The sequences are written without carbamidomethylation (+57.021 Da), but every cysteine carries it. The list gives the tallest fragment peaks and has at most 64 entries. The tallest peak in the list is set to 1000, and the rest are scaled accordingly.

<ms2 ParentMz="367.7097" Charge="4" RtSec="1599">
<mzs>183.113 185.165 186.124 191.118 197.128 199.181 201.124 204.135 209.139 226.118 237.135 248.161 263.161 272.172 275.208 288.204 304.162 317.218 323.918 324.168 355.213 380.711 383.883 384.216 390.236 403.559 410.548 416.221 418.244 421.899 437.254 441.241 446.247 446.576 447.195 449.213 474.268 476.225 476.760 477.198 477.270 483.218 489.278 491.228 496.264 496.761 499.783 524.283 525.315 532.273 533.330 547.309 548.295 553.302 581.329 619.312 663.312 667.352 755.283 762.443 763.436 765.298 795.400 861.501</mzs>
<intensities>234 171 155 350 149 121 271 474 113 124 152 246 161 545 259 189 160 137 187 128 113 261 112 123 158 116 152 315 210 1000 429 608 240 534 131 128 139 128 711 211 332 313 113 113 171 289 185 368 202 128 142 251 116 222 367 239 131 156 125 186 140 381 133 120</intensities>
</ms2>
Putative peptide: LQEVHVSKETIGK - secure, 99%
Modified residues: none
Formula: C64H110N18O21
Explained intensity: 17%
Bond coverage: 7 of 12
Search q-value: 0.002
Protein match: von Willebrand factor A domain-containing protein 2 (VWA2, Q5GFL6)
Species: Homo sapiens
Peptide ends: one end was not made by the enzyme
Order not shown by the fragments: L1-V4, S7-K8, E9-T10
Annotated peaks: 186.124 y2-H2O, 201.124 y4-NH3^2, 204.135 y2, 304.162 b5^2, 317.218 y3, 441.241 b12^3, 499.783 y9^2, 547.309 y5, 762.443 y7, 861.501 y8

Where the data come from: The sample material stems from Homo sapiens. Sample conditions: health: colorectal cancer. Proteolysis was carried out with trypsin. The peptide ions were fragmented by HCD; the mass spectrometer was Q Exactive.